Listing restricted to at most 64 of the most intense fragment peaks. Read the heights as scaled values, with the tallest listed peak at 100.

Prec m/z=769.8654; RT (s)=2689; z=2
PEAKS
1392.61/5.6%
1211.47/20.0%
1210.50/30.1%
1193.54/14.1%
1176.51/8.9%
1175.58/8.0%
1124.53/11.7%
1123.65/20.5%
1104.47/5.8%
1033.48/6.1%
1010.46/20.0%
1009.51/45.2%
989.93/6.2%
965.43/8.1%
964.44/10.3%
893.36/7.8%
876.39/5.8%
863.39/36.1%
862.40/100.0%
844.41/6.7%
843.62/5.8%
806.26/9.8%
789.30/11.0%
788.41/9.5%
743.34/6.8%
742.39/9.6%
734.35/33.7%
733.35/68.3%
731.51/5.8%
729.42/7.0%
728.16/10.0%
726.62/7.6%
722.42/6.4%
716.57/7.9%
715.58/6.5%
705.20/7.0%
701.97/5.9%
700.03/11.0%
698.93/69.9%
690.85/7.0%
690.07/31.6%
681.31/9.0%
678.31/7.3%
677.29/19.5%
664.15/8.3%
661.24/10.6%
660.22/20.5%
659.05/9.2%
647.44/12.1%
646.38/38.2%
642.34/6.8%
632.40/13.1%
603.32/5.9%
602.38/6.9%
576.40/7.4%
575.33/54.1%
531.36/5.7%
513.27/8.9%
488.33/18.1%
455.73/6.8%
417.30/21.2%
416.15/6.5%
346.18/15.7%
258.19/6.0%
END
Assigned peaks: 346.18 = y3, 417.30 = y4, 488.33 = y5, 575.33 = y6, 646.38 = y7, 733.35 = y8, 862.40 = y9, 1009.51 = y10, 1123.65 = y11, 1210.50 = y12, 698.93 = y13++, 416.15 = b4, 677.29 = b6, 806.26 = b7, 893.36 = b8, 964.44 = b9, 1193.54 = b12, 1392.61 = b14, 258.19 = y2-NH3, 844.41 = y9-H2O, 690.07 = y13-H2O++, 513.27 = b5-NH3, 660.22 = b6-NH3, 788.41 = b7-H2O, 789.30 = b7-NH3, 876.39 = b8-NH3, 1033.48 = b10-H2O, 1104.47 = b11-H2O, 1175.58 = b12-H2O, 1176.51 = b12-NH3, 576.40 = y6 iso1, 647.44 = y7 iso1, 661.24 = b6-NH3 iso1, 678.31 = b6 iso1, 734.35 = y8 iso1, 863.39 = y9 iso1, 965.43 = b9 iso1, 1010.46 = y10 iso1, 1124.53 = y11 iso1, 1211.47 = y12 iso1
Candidate: AAWSNFESASAAAQK
Estimated probability: 99%
Modified residues: none
Molecular formula: C67H99N19O23
Precursor error: +0.1 ppm
Cleavages seen: 12 of 14
Protein match: Uncharacterized protein (TCDM_08956, V5BFM4)
Protein positions: 112-126
Organism: Trypanosoma cruzi
Measured neutral mass: 1537.716 Da

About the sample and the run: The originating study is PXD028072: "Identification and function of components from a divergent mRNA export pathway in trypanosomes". Taxonomy: Trypanosoma cruzi Dm28c. The sample: strain: Dm28c; genotype: wild type. Digest: trypsin. Recorded on LTQ Orbitrap XL ETD. Fragment masses are of low resolution, good to about 0.5 m/z.